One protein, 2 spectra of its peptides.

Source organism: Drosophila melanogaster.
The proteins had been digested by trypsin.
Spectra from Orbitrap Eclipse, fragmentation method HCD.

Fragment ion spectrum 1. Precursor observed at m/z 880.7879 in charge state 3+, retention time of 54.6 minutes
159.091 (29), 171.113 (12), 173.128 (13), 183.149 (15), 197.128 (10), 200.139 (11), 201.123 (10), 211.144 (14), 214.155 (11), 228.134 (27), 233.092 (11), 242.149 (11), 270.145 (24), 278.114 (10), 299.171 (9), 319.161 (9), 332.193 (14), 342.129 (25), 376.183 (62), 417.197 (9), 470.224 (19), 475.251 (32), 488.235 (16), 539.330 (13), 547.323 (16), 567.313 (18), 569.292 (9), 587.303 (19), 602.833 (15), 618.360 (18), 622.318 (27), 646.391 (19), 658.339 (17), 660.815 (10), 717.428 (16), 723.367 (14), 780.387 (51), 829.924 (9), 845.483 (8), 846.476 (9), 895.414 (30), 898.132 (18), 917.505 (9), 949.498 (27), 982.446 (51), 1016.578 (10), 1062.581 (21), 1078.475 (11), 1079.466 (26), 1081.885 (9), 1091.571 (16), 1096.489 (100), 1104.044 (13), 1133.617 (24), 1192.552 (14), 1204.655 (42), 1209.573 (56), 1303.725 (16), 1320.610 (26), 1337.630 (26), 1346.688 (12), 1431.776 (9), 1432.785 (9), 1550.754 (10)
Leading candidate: STVEAVAKYIAAVQINSDGTFVGGDK (confidence 0.99)
Explained peaks:
159.091 29 n/a
171.113 12 internal AV
173.128 13 internal TV-CO
183.149 15 n/a
197.128 10 n/a
200.139 11 internal AK
201.123 10 internal TV
211.144 14 n/a
214.155 11 internal QI-CO
228.134 27 internal VQ
233.092 11 n/a
242.149 11 internal QI
270.145 24 b3-H2O
278.114 10 n/a
299.171 9 internal AVQ
319.161 9 y3
332.193 14 n/a
342.129 25 n/a
376.183 62 y4
417.197 9 b4
470.224 19 b5-H2O
475.251 32 y5
488.235 16 b5
539.330 13 n/a
547.323 16 n/a
567.313 18 b11++
569.292 9 b6-H2O
587.303 19 b6
602.833 15 b12++
618.360 18 n/a
622.318 27 y6
646.391 19 n/a
658.339 17 b7
660.815 10 n/a
717.428 16 n/a
723.367 14 y7
780.387 51 y8
829.924 9 n/a
845.483 8 n/a
846.476 9 n/a
895.414 30 y9
898.132 18 n/a
917.505 9 n/a
949.498 27 b9
982.446 51 y10
1016.578 10 n/a
1062.581 21 b10
1078.475 11 y11-H2O
1079.466 26 y11-NH3
1081.885 9 n/a
1091.571 16 n/a
1096.489 100 y11
1104.044 13 n/a
1133.617 24 b11
1192.552 14 y12-NH3
1204.655 42 b12
1209.573 56 y12
1303.725 16 b13
1320.610 26 y13-NH3
1337.630 26 y13
1346.688 12 n/a
1431.776 9 b14
1432.785 9 b14 iso1
1550.754 10 n/a

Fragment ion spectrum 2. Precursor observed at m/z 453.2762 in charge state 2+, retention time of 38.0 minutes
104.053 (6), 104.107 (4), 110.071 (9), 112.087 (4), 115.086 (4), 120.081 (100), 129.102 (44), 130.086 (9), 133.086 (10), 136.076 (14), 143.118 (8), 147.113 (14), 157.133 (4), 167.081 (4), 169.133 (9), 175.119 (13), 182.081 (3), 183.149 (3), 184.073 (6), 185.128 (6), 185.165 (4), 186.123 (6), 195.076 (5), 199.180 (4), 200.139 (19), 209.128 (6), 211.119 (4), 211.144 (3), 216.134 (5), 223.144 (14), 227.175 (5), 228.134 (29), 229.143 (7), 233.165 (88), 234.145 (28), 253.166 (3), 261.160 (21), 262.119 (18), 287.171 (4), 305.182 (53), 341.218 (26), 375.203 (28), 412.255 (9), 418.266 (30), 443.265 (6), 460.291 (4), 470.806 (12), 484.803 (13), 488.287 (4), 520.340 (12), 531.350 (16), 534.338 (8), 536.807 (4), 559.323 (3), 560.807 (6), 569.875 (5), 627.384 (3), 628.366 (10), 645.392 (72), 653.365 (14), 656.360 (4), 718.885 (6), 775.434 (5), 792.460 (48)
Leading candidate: LFNLIASK (confidence 0.99)
Explained peaks:
104.053 6 n/a
104.107 4 n/a
110.071 9 n/a
112.087 4 n/a
115.086 4 n/a
120.081 100 F immonium
129.102 44 y1-H2O
130.086 9 y1-NH3
133.086 10 n/a
136.076 14 n/a
143.118 8 n/a
147.113 14 y1
157.133 4 internal IA-CO
167.081 4 n/a
169.133 9 n/a
175.119 13 n/a
182.081 3 n/a
183.149 3 n/a
184.073 6 n/a
185.128 6 internal IA
185.165 4 n/a
186.123 6 n/a
195.076 5 n/a
199.180 4 internal LI-CO
200.139 19 internal NL-CO
209.128 6 n/a
211.119 4 n/a
211.144 3 n/a
216.134 5 y2-H2O
223.144 14 n/a
227.175 5 internal LI
228.134 29 internal NL
229.143 7 n/a
233.165 88 a2
234.145 28 y2
253.166 3 n/a
261.160 21 b2
262.119 18 internal FN
287.171 4 y3-H2O
305.182 53 y3
341.218 26 internal NLI
375.203 28 b3
412.255 9 internal NLIA
418.266 30 y4
443.265 6 n/a
460.291 4 a4
470.806 12 n/a
484.803 13 n/a
488.287 4 b4
520.340 12 n/a
531.350 16 y5
534.338 8 n/a
536.807 4 n/a
559.323 3 n/a
560.807 6 n/a
569.875 5 n/a
627.384 3 y6-H2O
628.366 10 y6-NH3
645.392 72 y6
653.365 14 n/a
656.360 4 n/a
718.885 6 n/a
775.434 5 y7-NH3
792.460 48 y7

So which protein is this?
Uridine 5'-monophosphate synthase (r-l, Q01637).

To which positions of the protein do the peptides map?
STVEAVAKYIAAVQINSDGTFVGGDK (193-218), LFNLIASK (249-256).

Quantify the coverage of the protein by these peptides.
A total of 34 of 493 residues (7%).